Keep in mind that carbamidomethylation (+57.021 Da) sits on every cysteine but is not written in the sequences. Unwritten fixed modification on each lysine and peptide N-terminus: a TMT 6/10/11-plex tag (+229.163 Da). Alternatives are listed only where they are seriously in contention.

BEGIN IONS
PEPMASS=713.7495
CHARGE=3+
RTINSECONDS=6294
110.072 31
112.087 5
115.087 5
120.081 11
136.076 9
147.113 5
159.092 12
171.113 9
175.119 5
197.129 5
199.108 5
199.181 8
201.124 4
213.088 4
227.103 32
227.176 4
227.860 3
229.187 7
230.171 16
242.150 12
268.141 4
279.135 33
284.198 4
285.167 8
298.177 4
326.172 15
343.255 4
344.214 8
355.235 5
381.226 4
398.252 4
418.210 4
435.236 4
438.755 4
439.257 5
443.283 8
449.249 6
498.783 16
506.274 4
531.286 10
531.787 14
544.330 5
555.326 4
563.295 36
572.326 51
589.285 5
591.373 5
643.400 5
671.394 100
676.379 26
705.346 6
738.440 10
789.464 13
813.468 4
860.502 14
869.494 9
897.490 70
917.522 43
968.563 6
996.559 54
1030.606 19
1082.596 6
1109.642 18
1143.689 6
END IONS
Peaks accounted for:
y2 +PY	279.135
y3 +R	435.236
y4 +A	506.274
y5 +G	563.295
y6 +L	676.379
y7 +I	789.464
y8 +A	860.502
y9 +G	917.522
y10 +I	1030.606
y11 +I	1143.689
b1 +N	344.214
b2 +V	443.283
b3 +E	572.326
b4 +V	671.394
b6 +PE	897.490
b7 +V	996.559
b8 +I	1109.642
y3-NH3	418.210
a3	544.330
a4	643.400
a6	869.494
a7	968.563
int. IG	171.113
int. VP	197.129
int. PE-CO	199.108
int. II-CO	199.181
int. PE	227.103
int. II	227.176
int. IGA	242.150
int. IIG	284.198
int. GAR	285.167
int. EVP	326.172
int. IIGA	355.235
int. LGAR	398.252
int. PEVI	439.257
imm(R-NH3)	112.087
imm(Y)	136.076
intact tag	230.171
Shortlist:
1. NVEVPEVIIGAILGARPY (prob. 99%)
PTMs: only the fixed ones
Elemental formula: C96[13C]4H164N23[15N]O27
Monoisotopic mass: 2138.2302 Da
Error: -1.7 ppm
Bonds covered: 15 of 17
Protein match: Isoform B of RNA-binding protein Pasilla (ps, A0A0B4KGY6-9)
Protein positions: 454-471
Organism: Drosophila melanogaster
Neutral mass: 2138.227 Da

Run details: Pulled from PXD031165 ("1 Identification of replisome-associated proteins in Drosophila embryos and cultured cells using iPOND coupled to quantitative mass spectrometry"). Species: Drosophila melanogaster. Cleaved with trypsin. Precursor fragmentation: HCD.